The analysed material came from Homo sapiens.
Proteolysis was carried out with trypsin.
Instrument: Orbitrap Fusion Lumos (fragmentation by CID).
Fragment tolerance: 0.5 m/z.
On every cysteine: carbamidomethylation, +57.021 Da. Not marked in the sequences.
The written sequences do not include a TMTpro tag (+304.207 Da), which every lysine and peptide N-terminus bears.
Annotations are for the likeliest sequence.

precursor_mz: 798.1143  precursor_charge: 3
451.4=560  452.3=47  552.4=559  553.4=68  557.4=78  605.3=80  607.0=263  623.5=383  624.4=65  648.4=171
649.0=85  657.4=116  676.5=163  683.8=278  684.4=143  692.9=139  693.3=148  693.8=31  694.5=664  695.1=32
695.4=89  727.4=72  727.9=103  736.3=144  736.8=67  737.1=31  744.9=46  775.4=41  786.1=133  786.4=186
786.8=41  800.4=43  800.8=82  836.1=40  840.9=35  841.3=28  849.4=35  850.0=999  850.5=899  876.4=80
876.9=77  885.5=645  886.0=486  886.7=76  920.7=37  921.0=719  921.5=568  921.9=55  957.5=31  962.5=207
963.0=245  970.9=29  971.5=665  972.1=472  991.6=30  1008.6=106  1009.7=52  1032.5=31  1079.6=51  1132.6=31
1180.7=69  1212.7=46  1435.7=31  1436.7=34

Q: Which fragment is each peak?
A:
  451.4 y1
  452.3 y1 iso1
  552.4 y2
  553.4 y2 iso1
  557.4 b8²⁺
  605.3 y3-H2O
  607.0 b9²⁺
  623.5 y3
  624.4 y3 iso1
  648.4 b10-H2O²⁺
  657.4 b10²⁺
  676.5 y4-H2O
  683.8 b11-H2O²⁺
  693.3 b11²⁺
  694.5 y4
  727.4 b12-H2O²⁺
  736.3 b12²⁺
  800.8 b13²⁺
  850.0 b14²⁺
  876.4 b15-H2O²⁺
  885.5 b15²⁺
  921.0 b16²⁺
  962.5 b17-H2O²⁺
  971.5 b17²⁺
  991.6 y7-NH3
  1008.6 y7
  1009.7 y7 iso1
  1079.6 y8
  1180.7 y9
  1212.7 b9

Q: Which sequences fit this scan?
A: AALAHSEEVTASQVAATK
How sure: 0.99

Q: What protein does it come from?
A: Plectin (PLEC, Q15149), residues 2744 to 2761.

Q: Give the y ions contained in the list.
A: y1, y2, y3, y4, y7, y8 and y9.

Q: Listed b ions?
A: b8, b9, b10, b11, b12, b13, b14, b15, b16 and b17.

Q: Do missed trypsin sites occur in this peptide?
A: No missed sites.